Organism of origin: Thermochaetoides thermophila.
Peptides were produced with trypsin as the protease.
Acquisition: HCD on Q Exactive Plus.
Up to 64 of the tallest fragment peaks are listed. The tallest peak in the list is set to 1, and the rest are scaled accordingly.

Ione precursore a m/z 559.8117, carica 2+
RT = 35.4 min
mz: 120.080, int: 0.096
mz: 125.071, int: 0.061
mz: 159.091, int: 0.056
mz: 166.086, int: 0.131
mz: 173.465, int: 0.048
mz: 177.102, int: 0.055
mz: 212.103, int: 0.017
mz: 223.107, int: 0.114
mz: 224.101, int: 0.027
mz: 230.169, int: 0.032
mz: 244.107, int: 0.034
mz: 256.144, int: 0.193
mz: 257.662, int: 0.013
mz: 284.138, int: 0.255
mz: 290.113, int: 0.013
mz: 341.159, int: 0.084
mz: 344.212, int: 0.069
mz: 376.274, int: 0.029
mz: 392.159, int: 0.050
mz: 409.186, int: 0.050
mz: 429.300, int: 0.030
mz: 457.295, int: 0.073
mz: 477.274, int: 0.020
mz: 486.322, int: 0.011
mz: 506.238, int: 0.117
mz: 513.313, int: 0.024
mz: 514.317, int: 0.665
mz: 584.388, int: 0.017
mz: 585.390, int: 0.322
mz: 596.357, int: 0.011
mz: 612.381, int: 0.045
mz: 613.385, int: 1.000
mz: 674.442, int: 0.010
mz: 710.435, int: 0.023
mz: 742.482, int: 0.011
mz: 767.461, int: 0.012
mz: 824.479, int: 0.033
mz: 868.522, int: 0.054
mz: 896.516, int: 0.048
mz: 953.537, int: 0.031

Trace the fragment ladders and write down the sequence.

A precursor at m/z 559.8117 with charge 2+ means a neutral mass of 1117.609 Da.

y-ion ladder, read starting at the C-terminus, from H2O plus a proton (19.018):
y1 166.086: +147.068 = F
y2 223.107: +57.021 = G
y3 409.186: +186.079 = W
y4 506.238: +97.052 = P
Difference between MH+ and the last y ion: 612.38 = unidentified residues

b series, read from the N-terminus, starting from a proton (1.007):
b1 344.212: +343.205 = N with the terminal +229.16
b2 457.295: +113.083 = L/I
b3 514.317: +57.022 = G
b4 613.385: +99.068 = V
b5 710.435: +97.050 = P
b6 896.516: +186.081 = W
b7 953.537: +57.021 = G
(MH+ - H2O) less the final b ion: 147.07 = F

Answer: the peptide is [TMT6plex]-NLGVPWGF, with calculated mass 1117.612 Da. These steps cannot tell L from I.

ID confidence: firm
Fragment ions: 166.086 y1, 223.107 y2, 409.186 y3, 506.238 y4, 344.212 b1, 457.295 b2, 514.317 b3, 613.385 b4, 710.435 b5, 896.516 b6, 953.537 b7, 596.357 b4-NH3, 429.300 a2, 486.322 a3, 585.390 a4, 868.522 a6, 244.107 int WG, 256.144 int PW-CO, 284.138 int PW, 341.159 int PWG, 120.080 immonium F, 159.091 immonium W, 230.169 cleaved tag